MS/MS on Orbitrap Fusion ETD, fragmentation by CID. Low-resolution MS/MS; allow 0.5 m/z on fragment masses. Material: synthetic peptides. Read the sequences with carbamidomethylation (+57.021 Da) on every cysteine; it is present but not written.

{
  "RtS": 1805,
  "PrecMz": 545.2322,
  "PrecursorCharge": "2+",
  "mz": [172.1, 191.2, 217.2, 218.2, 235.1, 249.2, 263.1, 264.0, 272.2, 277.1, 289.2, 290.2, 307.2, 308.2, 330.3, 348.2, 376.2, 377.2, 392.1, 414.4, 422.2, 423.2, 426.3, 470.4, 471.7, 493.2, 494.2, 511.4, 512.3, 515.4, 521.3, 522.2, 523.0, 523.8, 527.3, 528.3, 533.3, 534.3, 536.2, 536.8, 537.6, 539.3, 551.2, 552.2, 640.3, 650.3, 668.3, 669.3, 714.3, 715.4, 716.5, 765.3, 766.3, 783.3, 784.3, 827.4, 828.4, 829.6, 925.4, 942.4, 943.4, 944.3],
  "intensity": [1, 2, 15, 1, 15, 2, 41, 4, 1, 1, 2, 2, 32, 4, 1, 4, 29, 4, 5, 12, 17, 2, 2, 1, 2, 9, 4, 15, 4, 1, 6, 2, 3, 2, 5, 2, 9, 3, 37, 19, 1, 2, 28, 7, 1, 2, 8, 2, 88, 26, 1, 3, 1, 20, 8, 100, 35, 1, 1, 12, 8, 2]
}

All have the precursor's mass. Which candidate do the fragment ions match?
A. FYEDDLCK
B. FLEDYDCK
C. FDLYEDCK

The answer is C.

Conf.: almost certain
Identified fragments: 307.2 y2, 422.2 y3, 551.2 y4, 714.3 y5, 827.4 y6, 414.4 y6++, 942.4 y7, 263.1 b2, 376.2 b3, 539.3 b4, 668.3 b5, 783.3 b6, 943.4 b7, 289.2 y2-H2O, 533.3 y4-H2O, 521.3 b4-H2O, 765.3 b6-H2O, 235.1 a2, 348.2 a3, 511.4 a4, 536.2 parent-H2O++, 377.2 b3 13C, 423.2 y3 13C, 522.2 b4-H2O 13C, 534.3 y4-H2O 13C, 552.2 y4 13C, 669.3 b5 13C, 715.4 y5 13C, 766.3 b6-H2O 13C, 784.3 b6 13C, 828.4 y6 13C, 944.3 b7 13C